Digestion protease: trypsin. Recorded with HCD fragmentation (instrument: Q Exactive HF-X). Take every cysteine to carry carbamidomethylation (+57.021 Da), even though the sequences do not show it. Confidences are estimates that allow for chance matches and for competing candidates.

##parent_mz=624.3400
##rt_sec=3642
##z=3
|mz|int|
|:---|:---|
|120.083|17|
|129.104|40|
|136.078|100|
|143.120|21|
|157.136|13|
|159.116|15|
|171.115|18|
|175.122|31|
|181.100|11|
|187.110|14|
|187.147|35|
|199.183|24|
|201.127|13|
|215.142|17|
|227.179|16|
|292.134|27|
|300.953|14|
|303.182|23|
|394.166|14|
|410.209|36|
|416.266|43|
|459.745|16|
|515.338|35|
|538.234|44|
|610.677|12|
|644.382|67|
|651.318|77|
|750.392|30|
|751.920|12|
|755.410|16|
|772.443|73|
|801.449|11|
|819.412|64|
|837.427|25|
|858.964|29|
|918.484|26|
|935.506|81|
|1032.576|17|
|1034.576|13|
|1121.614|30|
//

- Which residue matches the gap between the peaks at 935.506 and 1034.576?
  Gap of 99.070 observed, consistent with residue mass 99.068 for valine (V).

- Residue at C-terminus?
  Arginine [R].

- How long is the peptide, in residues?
  Its length is 16 residues.

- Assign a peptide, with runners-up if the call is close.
  HDLGDLVSVYQEVLQR [0.90]

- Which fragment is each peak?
  136.078 [immonium Y]; 143.120 [int(LG-CO)]; 159.116 [int(VS-CO)]; 171.115 [int(LG)]; 175.122 [y1]; 187.110 [int(VS)]; 292.134 [int(YQ)]; 303.182 [y2]; 410.209 [b8-H2O++]; 416.266 [y3]; 459.745 [b9-H2O++]; 515.338 [y4]; 538.234 [b5]; 644.382 [y5]; 651.318 [b6]; 750.392 [b7]; 755.410 [y6-NH3]; 772.443 [y6]; 801.449 [y14-NH3++]; 819.412 [b8-H2O]; 837.427 [b8]; 858.964 [y15-NH3++]; 918.484 [b9-H2O]; 935.506 [y7]; 1034.576 [y8]; 1121.614 [y9]